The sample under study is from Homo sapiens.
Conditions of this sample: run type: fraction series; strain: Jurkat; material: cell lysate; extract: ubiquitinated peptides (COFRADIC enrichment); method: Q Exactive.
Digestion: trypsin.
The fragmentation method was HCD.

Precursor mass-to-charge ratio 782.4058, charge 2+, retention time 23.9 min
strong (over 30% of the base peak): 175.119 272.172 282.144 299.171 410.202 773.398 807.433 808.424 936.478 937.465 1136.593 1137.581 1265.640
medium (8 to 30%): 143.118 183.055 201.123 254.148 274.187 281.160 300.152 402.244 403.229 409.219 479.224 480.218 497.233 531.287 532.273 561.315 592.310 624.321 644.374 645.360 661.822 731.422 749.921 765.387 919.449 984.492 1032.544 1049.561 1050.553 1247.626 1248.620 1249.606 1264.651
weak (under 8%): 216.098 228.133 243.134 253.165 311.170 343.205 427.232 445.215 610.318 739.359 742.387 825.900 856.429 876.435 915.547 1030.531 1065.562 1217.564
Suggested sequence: (carb)-QKQSLEYLEQVR
How sure: 90%
Chemical formula: C67H110N20O23
Calculated monoisotopic mass: 1562.8053 Da
Precursor mass error: -5.3 ppm
Explained intensity: 33%
Bonds covered: 10 of 11
Source protein: GTP-binding protein 4 (GTPBP4, Q9BZE4)
Taxon: Homo sapiens
Neutral mass: 1562.797 Da
Residues the ladder does not order: Q1-K2
Interpreted peaks: 175.12 [y1 +R]; 274.19 [y2 +V]; 402.24 [y3 +Q]; 531.29 [y4 +E]; 644.37 [y5 +L]; 807.43 [y6 +Y]; 936.48 [y7 +E]; 1049.56 [y8 +L]; 1136.59 [y9 +S]; 1264.65 [y10 +Q]; 919.45 [y7-NH3]; 1247.63 [y10-NH3]; 624.32 [y10-NH3^2+]; 272.17 [a2]; 773.40 [precursor-H2O^2+]